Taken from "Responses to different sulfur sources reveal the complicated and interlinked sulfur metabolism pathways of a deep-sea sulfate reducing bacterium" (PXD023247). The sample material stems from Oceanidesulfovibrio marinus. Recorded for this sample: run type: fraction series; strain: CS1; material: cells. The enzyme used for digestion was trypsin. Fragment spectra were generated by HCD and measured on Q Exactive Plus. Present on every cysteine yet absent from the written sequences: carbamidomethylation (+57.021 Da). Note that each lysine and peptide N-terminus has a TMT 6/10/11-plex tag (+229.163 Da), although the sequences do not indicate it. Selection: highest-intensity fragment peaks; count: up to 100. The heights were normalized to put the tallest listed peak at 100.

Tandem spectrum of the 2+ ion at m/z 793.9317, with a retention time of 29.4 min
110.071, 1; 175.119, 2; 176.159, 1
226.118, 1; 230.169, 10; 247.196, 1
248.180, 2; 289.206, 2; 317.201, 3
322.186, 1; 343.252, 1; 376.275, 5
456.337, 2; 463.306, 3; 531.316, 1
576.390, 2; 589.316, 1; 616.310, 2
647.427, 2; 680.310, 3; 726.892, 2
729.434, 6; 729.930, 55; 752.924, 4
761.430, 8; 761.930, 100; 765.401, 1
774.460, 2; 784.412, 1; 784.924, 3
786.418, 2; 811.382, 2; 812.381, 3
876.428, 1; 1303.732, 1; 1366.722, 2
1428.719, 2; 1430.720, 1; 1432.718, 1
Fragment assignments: 376.275 [y1] | 463.306 [y2] | 576.390 [y3] | 647.427 [y4] | 317.201 [b1] | 680.310 [b4] | 616.310 [b4-64] | 876.428 [b6-64] | 289.206 [a1] | 761.930 [precursor-64^2] | 784.924 [precursor-18^2] | 230.169 [intact tag]
Shortlist: {"SM(ox)SELM(ox)ALSK": "90%"}
PTMs: oxidation on M2 and oxidation on M6 | Elemental formula: C61[13C]8H121N13[15N]2O22S2 | Theoretical neutral mass: 1585.8461 Da | Error: +1.7 ppm | Matched intensity: 56% | Backbone bonds with an ion: 6 of 9 | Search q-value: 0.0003 | Protein match: Transcription termination factor Rho (rho, A0A6P1ZIF2) | Precursor neutral mass: 1585.849 Da | Stretches of unproven order: M2-E4, L5-M6